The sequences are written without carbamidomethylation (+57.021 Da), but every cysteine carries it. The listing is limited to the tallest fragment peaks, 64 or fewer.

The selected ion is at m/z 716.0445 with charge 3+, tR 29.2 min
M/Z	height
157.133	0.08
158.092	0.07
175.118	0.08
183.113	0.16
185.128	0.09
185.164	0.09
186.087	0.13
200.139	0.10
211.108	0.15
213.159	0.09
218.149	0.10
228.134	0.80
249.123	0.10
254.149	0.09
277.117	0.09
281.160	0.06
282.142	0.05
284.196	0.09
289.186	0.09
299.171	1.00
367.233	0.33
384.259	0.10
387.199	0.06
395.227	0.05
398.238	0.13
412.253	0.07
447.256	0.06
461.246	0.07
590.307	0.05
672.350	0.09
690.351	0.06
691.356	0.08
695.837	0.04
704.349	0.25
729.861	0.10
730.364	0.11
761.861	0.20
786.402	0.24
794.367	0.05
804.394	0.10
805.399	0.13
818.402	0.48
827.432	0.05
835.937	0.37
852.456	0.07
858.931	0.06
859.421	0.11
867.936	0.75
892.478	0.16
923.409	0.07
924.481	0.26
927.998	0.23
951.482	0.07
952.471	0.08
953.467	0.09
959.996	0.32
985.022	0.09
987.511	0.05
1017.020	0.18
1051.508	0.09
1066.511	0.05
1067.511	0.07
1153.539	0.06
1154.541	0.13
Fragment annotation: 157.13 int(AI-CO); 158.09 int(NA-CO); 185.13 int(AI); 185.16 int(IV-CO); 186.09 int(NA); 200.14 a2; 211.11 b2-NH3; 213.16 int(IV); 218.15 y2; 228.13 b2; 281.16 b3-H2O; 282.14 b3-NH3; 284.20 int(AIV); 289.19 y3; 299.17 b3; 384.26 a4; 395.23 b4-NH3; 398.24 int(NAIV); 412.25 b4; 447.26 y5; 590.31 y11 2+; 672.35 y14-CH4SO 2+; 695.84 y14-NH3 2+; 704.35 y14 2+; 729.86 y15-CH4SO 2+; 730.36 y15-CH4SO 2+ 13C; 761.86 y15 2+; 786.40 y16-CH4SO 2+; 794.37 y8; 818.40 y16 2+; 835.94 y17-CH4SO 2+; 858.93 y17-H2O 2+; 859.42 y17-NH3 2+; 867.94 y17 2+; 892.48 b9-H2O; 923.41 y9; 924.48 y18 2+; 928.00 y19-CH4SO 2+; 951.48 y19-NH3 2+; 960.00 y19 2+; 985.02 y20-CH4SO 2+; 987.51 y10-CH4SO; 1017.02 y20 2+; 1051.51 y10
Top hit: INAIVLDNGGKKEEAM[+15.9949]SAAAK (very strong)
Calculated mass: 2145.1100 Da
Precursor mass error: +0.8 ppm
Explained intensity: 80%
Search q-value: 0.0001
Order not fixed by the main ion series: N8-G10, E14-M16, S17-A18, A20-K21

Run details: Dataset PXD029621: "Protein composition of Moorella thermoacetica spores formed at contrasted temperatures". The biological source of the sample is Moorella thermoacetica ATCC 39073. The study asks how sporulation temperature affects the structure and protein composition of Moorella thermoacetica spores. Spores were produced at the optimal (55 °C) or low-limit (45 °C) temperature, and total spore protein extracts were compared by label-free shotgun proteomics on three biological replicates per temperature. Recorded for this sample: strain: ATCC 39073; material: spores; treatment: sporulation at 55 °C; medium: meat liver agar; extract: total spore protein extract. Digestion enzyme: trypsin. Acquired on Exactive Plus with HCD.